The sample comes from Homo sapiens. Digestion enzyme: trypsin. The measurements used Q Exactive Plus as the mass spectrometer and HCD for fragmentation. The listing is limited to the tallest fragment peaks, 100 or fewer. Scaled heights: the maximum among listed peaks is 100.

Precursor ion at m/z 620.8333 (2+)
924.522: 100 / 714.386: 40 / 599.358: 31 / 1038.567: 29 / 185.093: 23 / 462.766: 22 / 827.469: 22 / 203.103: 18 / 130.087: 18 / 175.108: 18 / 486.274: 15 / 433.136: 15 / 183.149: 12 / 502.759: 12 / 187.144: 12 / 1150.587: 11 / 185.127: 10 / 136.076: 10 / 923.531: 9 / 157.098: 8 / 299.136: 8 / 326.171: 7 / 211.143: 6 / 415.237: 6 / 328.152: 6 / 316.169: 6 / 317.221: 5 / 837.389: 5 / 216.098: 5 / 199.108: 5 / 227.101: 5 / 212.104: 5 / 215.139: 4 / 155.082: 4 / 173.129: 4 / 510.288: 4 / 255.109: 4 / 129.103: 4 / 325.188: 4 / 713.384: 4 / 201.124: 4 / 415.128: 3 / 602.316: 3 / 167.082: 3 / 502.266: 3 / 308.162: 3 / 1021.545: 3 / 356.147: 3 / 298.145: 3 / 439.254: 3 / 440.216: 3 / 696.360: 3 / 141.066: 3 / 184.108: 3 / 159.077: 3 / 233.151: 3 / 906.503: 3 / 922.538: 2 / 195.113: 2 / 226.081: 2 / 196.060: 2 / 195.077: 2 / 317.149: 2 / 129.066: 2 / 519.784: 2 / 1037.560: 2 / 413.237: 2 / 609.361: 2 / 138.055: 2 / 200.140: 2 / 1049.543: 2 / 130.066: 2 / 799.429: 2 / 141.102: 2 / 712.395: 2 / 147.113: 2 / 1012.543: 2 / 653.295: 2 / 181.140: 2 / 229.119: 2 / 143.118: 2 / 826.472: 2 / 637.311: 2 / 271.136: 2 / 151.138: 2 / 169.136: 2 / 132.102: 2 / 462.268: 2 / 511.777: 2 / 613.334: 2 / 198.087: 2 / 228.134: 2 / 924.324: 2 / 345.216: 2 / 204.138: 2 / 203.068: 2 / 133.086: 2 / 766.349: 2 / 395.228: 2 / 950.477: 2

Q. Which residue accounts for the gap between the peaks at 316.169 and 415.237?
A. The separation is 99.068, consistent with valine (V) at residue mass 99.068.

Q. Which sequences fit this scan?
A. TTNPLDLAVMR(+10)
Confidence: secure, 99%

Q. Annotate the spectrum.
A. 185.127 = y1, 316.169 = y2, 415.237 = y3, 486.274 = y4, 599.358 = y5, 714.386 = y6, 827.469 = y7, 924.522 = y8, 462.766 = y8++, 1038.567 = y9, 519.784 = y9++, 203.103 = b2, 317.149 = b3, 906.503 = y8-H2O, 1021.545 = y9-NH3, 185.093 = b2-H2O, 299.136 = b3-H2O, 175.108 = a2, 183.149 = internal PL-CO, 184.108 = internal NP-CO, 198.087 = internal TN-H2O, 201.124 = internal LD-CO, 211.143 = internal PL, 212.104 = internal NP, 216.098 = internal TN, 229.119 = internal LD, 325.188 = internal NPL, 326.171 = internal PLD, 413.237 = internal LDLA, 439.254 = internal PLDL, 440.216 = internal NPLD, 609.361 = internal PLDLAV